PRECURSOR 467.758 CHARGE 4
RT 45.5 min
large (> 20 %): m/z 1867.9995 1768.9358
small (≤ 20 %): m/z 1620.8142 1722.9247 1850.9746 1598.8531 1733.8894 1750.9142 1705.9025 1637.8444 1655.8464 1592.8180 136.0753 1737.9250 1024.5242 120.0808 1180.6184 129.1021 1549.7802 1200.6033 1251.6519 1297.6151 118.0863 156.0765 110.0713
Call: (+42.01)-ARPGMERWRDRLALV (confidence 90%)
Elemental formula: C81H134N28O21S | Share of listed intensity explained: 70% | Protein match: Dehydrogenase/reductase SDR family member 11 (DHRS11, Q6UWP2) | Position in protein: 2-16 | Protein's organism: Homo sapiens | Residues whose order the peaks leave open: A1-R2, P3-D10, R11-A13
Labelled peaks: 118.09 [y1], 1598.85 [y13], 1297.62 [b10], 1637.84 [b13], 1750.91 [b14], 1737.93 [y14-NH3], 1549.78 [b12-NH3], 1620.81 [b13-NH3], 1733.89 [b14-NH3], 1722.92 [a14], 1868.00 [precursor]

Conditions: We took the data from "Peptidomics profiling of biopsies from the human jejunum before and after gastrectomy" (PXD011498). The sample was prepared from Homo sapiens. Sample details: material: jejunum biopsy tissue; extract: peptides, guanidine HCl homogenate, acetonitrile precipitation, HLB solid phase extraction, reduced and alkylated. Prep note: protease digestion skipped. Instrument | Q Exactive.